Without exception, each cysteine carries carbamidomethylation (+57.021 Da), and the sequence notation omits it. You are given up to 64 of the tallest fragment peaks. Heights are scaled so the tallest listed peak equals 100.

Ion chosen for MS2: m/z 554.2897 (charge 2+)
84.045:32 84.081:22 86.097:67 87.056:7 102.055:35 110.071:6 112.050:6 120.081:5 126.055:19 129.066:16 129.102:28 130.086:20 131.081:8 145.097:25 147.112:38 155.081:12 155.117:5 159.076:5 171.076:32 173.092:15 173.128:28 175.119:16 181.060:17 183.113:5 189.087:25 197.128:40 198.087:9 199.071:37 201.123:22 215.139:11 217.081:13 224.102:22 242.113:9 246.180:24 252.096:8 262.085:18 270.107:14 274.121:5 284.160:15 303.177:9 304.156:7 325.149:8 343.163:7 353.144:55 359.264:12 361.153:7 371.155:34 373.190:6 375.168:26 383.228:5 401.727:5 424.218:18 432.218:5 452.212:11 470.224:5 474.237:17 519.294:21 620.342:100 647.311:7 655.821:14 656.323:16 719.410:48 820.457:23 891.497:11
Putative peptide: ESATVTCLVK
Confidence in the match: 99%
Bonds covered: 8 of 9; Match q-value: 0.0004
Peak assignments:
620.342 → y5
86.097 → immonium L/I
719.410 → y6
147.112 → y1
199.071 → b2-H2O
102.055 → a1
371.155 → b4-H2O
84.045 → immonium E-H2O
173.128 → internal TV-CO
129.102 → y1-H2O
375.168 → internal TCL
145.097 → internal AT-CO
189.087 → a2
246.180 → y2
820.457 → y7
84.081 → immonium K-NH3
201.123 → internal TV
519.294 → y4
130.086 → y1-NH3
262.085 → internal TC
474.237 → internal VTCL
173.092 → internal AT
270.107 → b3-H2O
217.081 → b2
359.264 → y3
155.081 → internal AT-H2O
891.497 → y8
131.081 → internal SA-CO
361.153 → internal VTC
373.190 → internal CLV
470.224 → b5-H2O
274.121 → internal CL
401.727 → y7-H2O++
159.076 → internal SA
183.113 → internal TV-H2O

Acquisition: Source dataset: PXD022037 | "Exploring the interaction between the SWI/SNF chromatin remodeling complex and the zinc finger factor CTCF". Derived from Homo sapiens. Affinity purification mass spectrometry of CTCF immunoprecipitates from a Wilms tumour cell line overexpressing CTCF, to map co-associated SWI/SNF chromatin remodeling complex subunits. Lysates were treated with or without Benzonase to remove DNA/RNA-mediated associations, and an IgG immunoprecipitation served as negative control. Sample details: strain: WiT49; material: cell lysate immunoprecipitate; genotype: CTCF overexpression; treatment: anti-CTCF immunoprecipitation; lysate pretreatment: none. Enzyme: trypsin. Instrument: Q Exactive HF (fragmentation by HCD).